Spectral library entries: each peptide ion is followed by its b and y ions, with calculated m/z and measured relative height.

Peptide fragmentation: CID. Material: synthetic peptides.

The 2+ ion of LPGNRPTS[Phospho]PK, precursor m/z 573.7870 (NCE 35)
244.166	110	y2
382.208	10	b4
411.164	80	y3
440.208	40	y7²⁺
452.208	10	b8²⁺
468.719	999	y8²⁺
500.734	10	b9²⁺
512.212	10	y4
517.245	300	y9²⁺
538.310	100	b5
609.264	80	y5
736.410	10	b7
879.408	10	y7
903.408	10	b8
936.430	40	y8

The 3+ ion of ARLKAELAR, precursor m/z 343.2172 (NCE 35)
114.576	20	b2²⁺
175.119	290	y1
180.124	10	y3²⁺
228.146	250	b2
235.166	70	b4²⁺
244.645	40	y4²⁺
246.156	400	y2
270.684	490	b5²⁺
280.164	120	y5²⁺
335.206	190	b6²⁺
359.240	999	y3
391.748	90	b7²⁺
400.753	210	y7²⁺
427.266	110	b8²⁺
469.325	539	b4
478.804	40	y8²⁺
488.283	440	y4
540.362	70	b5
559.320	240	y5
669.404	20	b6

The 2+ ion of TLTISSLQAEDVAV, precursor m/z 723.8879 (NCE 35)
215.139	111	b2
316.187	111	b3
403.219	333	y4
429.271	166	b4
516.303	111	b5
532.261	222	y5
603.335	666	b6
716.419	55	b7
731.357	111	y7
844.477	610	b8
915.515	222	b9
931.473	111	y9
1018.505	333	y10
1044.557	999	b10
1131.589	111	y11
1159.584	222	b11
1232.637	55	y12
1258.652	721	b12
1329.690	166	b13

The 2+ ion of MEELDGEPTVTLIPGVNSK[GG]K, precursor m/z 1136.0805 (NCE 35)
389.251	10	y2
390.133	10	b3
476.283	20	y3
503.217	10	b4
590.326	30	y4
618.244	30	b5
746.416	30	y6
804.308	50	b7
827.462	30	y15²⁺
843.468	999	y7
956.552	130	y8
1002.408	10	b9
1006.039	20	y18²⁺
1069.636	40	y9
1101.477	60	b10
1170.684	120	y10
1202.525	20	b11
1269.753	20	y11
1315.609	50	b12
1370.800	10	y12
1428.693	220	b13
1467.853	230	y13
1653.917	50	y15
1681.835	20	b16
1768.944	20	y16